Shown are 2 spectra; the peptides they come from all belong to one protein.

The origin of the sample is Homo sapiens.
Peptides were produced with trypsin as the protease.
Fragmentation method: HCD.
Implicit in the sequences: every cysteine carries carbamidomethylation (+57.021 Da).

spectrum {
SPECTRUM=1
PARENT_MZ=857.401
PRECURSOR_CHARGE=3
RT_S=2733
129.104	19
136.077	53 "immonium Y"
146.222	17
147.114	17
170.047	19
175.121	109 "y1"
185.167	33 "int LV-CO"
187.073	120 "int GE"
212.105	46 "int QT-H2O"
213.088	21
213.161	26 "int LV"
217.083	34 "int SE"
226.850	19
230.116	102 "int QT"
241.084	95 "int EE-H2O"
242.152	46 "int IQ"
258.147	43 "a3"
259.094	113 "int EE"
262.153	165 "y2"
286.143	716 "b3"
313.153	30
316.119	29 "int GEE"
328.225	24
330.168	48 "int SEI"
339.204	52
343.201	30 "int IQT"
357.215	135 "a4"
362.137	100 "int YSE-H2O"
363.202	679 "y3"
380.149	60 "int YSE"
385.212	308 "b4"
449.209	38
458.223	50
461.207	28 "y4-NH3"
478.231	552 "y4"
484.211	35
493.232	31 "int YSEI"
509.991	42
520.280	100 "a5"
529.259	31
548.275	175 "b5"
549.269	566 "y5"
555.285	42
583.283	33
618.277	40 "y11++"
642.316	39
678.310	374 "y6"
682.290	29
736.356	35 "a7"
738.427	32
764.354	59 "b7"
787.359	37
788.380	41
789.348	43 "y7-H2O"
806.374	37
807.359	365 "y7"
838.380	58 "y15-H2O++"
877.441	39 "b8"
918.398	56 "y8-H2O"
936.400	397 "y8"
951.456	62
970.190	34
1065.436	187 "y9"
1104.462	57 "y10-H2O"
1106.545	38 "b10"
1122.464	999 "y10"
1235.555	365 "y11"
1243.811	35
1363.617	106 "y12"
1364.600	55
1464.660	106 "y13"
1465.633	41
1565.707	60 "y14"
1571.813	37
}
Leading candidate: GDLVYSEIQTTQLGEEEEAN[Deamidated]TSR - near certain

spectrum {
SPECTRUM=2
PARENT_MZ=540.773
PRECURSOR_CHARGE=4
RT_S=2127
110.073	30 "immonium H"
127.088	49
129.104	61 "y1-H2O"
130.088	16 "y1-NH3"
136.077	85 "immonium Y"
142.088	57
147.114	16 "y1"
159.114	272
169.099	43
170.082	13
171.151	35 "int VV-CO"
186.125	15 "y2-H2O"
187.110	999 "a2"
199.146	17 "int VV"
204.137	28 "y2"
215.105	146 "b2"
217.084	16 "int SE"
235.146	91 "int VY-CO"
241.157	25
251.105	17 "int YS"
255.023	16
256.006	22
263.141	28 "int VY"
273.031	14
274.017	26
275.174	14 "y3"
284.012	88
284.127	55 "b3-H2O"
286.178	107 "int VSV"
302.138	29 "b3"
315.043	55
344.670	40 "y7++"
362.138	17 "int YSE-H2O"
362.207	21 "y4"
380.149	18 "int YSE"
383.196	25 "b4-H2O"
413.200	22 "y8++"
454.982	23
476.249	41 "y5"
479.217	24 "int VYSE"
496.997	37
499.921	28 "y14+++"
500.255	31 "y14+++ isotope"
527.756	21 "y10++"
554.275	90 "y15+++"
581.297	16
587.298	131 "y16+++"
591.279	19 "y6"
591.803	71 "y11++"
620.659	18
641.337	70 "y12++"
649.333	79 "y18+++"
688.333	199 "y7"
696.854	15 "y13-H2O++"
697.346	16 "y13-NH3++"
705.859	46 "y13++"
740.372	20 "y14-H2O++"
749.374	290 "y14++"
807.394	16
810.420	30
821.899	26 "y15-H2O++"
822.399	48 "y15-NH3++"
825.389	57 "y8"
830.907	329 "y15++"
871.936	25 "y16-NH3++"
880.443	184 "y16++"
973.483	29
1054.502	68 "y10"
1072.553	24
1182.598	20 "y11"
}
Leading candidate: DVSVVYSEVKTQHPDNSAGK - near certain

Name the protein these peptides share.
Fc receptor-like protein 4 (FCRL4, Q96PJ5).

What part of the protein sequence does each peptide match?
GDLVYSEIQTTQLGEEEEANTSR (459-481), DVSVVYSEVKTQHPDNSAGK (488-507).

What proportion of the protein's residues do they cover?
That is 43 of 515 residues, so 8%.